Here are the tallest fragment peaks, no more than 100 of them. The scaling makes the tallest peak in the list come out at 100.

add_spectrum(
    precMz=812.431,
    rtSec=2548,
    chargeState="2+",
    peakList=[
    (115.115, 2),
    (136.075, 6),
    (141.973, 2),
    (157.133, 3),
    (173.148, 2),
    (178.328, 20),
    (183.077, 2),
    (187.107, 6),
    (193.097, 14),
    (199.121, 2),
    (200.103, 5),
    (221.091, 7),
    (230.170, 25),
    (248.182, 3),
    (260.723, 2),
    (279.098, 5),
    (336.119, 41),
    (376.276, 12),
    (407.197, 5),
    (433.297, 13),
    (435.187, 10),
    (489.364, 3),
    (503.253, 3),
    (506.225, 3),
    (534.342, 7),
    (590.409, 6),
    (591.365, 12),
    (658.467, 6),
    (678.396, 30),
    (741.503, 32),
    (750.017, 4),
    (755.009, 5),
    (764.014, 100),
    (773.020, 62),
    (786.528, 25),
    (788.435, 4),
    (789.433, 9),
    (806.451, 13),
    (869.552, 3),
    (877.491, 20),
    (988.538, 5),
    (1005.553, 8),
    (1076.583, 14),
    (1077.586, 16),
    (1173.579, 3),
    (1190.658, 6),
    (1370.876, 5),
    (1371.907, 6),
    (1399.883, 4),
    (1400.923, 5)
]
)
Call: GYDVIAQAQSGTGK(tmt)
Estimated confidence: high, 99%
Also possible: none found
Backbone bonds with an ion: 12 of 13; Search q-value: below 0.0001; Residues whose order the peaks leave open: G1-Y2
Fragment assignments: {"b3": 336.119, "y5": 678.396, "tag ion": 230.170, "y7": 877.491, "y9 13C": 1077.586, "a2": 193.097, "y9": 1076.583, "y6": 806.451, "y2": 433.297, "y4": 591.365, "y1": 376.276, "b4": 435.187, "y6-NH3": 789.433, "y8": 1005.553, "y3": 534.342, "b2": 221.091, "immonium Y": 136.075}

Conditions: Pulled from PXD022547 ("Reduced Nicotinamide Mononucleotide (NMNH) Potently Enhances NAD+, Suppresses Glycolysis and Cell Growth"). The sample under study is from Homo sapiens. The protease here was trypsin. Acquisition details: instrument Orbitrap Fusion Lumos, fragmentation HCD.